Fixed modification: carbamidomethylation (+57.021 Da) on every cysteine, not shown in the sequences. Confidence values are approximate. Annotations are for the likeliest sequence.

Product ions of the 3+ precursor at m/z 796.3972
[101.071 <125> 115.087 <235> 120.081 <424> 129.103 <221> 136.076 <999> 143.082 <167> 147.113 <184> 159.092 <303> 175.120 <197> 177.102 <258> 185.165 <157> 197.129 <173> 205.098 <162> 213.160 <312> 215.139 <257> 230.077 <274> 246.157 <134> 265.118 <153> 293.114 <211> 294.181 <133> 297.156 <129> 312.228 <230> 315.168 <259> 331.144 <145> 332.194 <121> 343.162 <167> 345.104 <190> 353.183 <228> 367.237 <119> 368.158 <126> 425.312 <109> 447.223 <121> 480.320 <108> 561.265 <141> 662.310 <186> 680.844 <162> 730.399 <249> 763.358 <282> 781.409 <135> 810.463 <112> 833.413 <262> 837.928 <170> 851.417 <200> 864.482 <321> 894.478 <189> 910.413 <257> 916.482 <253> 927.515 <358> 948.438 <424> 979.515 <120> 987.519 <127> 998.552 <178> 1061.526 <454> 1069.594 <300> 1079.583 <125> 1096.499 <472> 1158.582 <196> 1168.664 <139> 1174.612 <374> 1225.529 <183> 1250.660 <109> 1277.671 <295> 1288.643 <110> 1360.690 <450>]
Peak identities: 115.087 [a2], 143.082 [b2], 159.092 [immonium W], 175.120 [y1], 246.157 [y2], 297.156 [internal LNS-H2O], 315.168 [internal LNS], 345.104 [internal NDD], 680.844 [y11(2+)], 833.413 [y7], 837.928 [y14(2+)], 894.478 [y15(2+)], 948.438 [y8], 1061.526 [y9], 1158.582 [y20(2+)], 1174.612 [y10], 1360.690 [y11]
Proposed peptide: AANDDLLNSIWLLDSEKNEAR 0.99
Modifications: none; Formula: C102H163N29O37; Error: -2.8 ppm; Explained intensity: 30%; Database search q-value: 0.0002; Measured neutral mass: 2386.170 Da
Probable co-eluting peptide: VLVLVAAPEGIAALEK, 2+, precursor 796.98. Ions: 147.113 [y1], 213.160 [b2], 312.228 [b3], 425.312 [b4], 927.515 [y9], 998.552 [y10], 1069.594 [y11], 1168.664 [y12]

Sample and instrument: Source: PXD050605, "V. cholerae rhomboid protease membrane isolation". This sample is of Vibrio cholerae O1 biovar El Tor str. N16961 origin. Conditions of this sample: strain: N16961; material: membrane fraction; fraction: gel band 10. Proteolysis was carried out with trypsin. The instrument in this experiment was Orbitrap Fusion Lumos.